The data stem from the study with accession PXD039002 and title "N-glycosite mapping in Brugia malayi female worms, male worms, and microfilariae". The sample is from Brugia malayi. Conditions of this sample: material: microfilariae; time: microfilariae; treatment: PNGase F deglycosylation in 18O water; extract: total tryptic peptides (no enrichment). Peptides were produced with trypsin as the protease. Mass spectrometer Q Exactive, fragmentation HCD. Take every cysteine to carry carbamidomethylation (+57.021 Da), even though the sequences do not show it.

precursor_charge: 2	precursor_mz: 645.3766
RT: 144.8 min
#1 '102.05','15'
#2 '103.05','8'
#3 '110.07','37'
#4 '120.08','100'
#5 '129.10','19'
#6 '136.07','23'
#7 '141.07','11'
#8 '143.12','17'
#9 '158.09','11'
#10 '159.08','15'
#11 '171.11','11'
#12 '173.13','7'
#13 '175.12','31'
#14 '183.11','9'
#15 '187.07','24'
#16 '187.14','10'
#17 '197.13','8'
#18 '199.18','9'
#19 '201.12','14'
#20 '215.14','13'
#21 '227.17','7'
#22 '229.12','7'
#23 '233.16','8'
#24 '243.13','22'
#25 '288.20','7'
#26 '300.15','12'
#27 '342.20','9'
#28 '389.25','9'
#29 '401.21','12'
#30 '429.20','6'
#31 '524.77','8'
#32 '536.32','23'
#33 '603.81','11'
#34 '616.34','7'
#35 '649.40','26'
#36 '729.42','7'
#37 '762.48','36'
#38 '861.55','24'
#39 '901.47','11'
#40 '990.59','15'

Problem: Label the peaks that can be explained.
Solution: 102.05 -> imm. E; 120.08 -> imm. F; 158.09 -> y1-NH3; 159.08 -> a2; 175.12 -> y1; 187.07 -> b2; 187.14 -> internal TI-CO; 197.13 -> internal TI-H2O; 199.18 -> internal LL-CO; 201.12 -> internal EV-CO; 215.14 -> internal TI; 227.17 -> internal LL; 229.12 -> internal EV; 243.13 -> internal EL; 288.20 -> y2; 300.15 -> b3; 342.20 -> internal LEV; 389.25 -> y3; 429.20 -> b4; 536.32 -> y4; 649.40 -> y5; 762.48 -> y6; 861.55 -> y7; 990.59 -> y8

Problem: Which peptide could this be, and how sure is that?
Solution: GELEVLLFTIR
Match confidence: confident

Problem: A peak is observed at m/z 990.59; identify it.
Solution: mz=990.59; ion=y8; description=the last 8 residues (EVLLFTIR), charge 1+